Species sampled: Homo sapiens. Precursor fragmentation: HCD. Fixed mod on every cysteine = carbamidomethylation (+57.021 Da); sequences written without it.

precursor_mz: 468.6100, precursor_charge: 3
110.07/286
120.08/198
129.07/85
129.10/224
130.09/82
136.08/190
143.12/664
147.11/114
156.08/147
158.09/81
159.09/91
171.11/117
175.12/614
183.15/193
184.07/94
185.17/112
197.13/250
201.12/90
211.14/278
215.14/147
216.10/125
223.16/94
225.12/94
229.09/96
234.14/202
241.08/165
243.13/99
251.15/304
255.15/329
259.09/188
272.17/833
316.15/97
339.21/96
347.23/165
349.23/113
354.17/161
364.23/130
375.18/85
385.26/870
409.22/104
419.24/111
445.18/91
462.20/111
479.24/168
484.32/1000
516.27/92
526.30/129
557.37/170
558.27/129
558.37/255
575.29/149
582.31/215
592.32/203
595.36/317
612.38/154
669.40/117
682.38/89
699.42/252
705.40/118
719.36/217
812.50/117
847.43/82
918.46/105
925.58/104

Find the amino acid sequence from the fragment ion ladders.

The neutral mass of the precursor (m/z 468.6100, 3+) is 1402.808 Da.

y ladder from the C-terminus, baseline water + proton = 19.018:
y1 175.12: +156.10 = R
y2 272.17: +97.05 = P
y3 385.26: +113.09 = L/I
y4 484.32: +99.06 = V
y5 612.38: +128.06 = Q
y6 699.42: +87.04 = S
y7 812.50: +113.08 = L/I
y8 925.58: +113.08 = L/I
From the last y ion to the whole peptide (MH+): 478.24 = a stretch of undetermined residues

b series from the N-terminal end, starting value H+ (1.007):
b2 229.09: +228.08 = possibly M + P, or N + N (order not shown)
b4 479.24: +250.15 = possibly H + L/I (order not shown)
b5 592.32: +113.08 = L/I
b6 705.40: +113.08 = L/I

That gives {228.08}{250.15}LLSQVLPR; these steps do not settle the rest. Mass does not tell L from I, so L stands for either.

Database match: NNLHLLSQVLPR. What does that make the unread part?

NN accounts for the 228.08 gap (calc. 228.086).
LH accounts for the 250.15 gap (calc. 250.143).
Calculated mass 1402.804 Da; observed 1402.808 Da.

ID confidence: 99%
Annotation: 175.12 y1, 272.17 y2, 385.26 y3, 484.32 y4, 612.38 y5, 699.42 y6, 812.50 y7, 925.58 y8, 229.09 b2, 479.24 b4, 592.32 b5, 705.40 b6, 158.09 y1-NH3, 255.15 y2-NH3, 595.36 y5-NH3, 682.38 y6-NH3, 575.29 b5-NH3, 183.15 int. LP-CO, 201.12 int. LS, 211.14 int. LP, 216.10 int. SQ, 223.16 int. LH-CO, 251.15 int. LH, 364.23 int. LHL, 110.07 imm. H